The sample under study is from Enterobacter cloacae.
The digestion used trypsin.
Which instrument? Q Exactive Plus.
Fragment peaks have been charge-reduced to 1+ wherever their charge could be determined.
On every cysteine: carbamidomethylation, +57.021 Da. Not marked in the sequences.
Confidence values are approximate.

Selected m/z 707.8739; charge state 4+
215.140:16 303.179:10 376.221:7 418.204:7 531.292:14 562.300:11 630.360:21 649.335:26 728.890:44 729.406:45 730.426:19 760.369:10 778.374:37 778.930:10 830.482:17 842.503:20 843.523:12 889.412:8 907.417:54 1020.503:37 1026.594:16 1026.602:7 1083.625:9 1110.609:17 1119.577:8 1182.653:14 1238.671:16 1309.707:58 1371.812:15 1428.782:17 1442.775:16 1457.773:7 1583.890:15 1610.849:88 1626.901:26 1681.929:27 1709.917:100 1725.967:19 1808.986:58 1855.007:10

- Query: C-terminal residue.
  Lysine [K].

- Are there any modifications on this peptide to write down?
  None.

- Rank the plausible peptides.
  KGQQYLAALHQAFPGVVLEESWQTK 99%

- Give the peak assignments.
  y3 376.221, y4 562.300, y5 649.335, b13++ 728.890, y6-H2O 760.369, y6 778.374, y7-H2O 889.412, y7 907.417, y8 1020.503, b10 1110.609, y9 1119.577, b11 1238.671, b12 1309.707, b15 1610.849, a16 1681.929, b16 1709.917, b17 1808.986

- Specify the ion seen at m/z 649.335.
  At m/z 649.335 the ion is y5, which denotes the last 5 residues (SWQTK), charge 1+.

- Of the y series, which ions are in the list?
  y3, y4, y5, y6, y7, y8 and y9.